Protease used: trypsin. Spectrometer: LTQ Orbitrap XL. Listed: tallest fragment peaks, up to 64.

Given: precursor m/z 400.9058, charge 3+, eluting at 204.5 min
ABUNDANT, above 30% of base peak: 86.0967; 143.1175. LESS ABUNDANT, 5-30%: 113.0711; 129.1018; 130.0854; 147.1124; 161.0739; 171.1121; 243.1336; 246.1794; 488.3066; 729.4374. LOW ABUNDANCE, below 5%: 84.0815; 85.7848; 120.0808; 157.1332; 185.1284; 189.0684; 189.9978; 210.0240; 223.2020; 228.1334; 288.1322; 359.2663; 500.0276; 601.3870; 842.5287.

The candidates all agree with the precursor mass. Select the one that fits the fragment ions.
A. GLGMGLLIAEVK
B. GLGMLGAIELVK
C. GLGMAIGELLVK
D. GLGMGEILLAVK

The peptide is GLGMLGAIELVK (B). Number of matched b and y ions: 5 for A, 9 for B, 7 for C and 5 for D.

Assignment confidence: 0.99
Peak identities:
ion	m/z
immonium L/I	86.0967
a2	143.1175
y1	147.1124
int GM-CO	161.0739
y4	488.3066
b2	171.1121
y7	729.4374
y1-H2O	129.1018
int IE	243.1336
y2	246.1794
y1-NH3	130.0854
int GM	189.0684
int AI	185.1284
b3	228.1334
int AI-CO	157.1332
y3	359.2663
immonium K-NH3	84.0815
y5	601.3870
y8	842.5287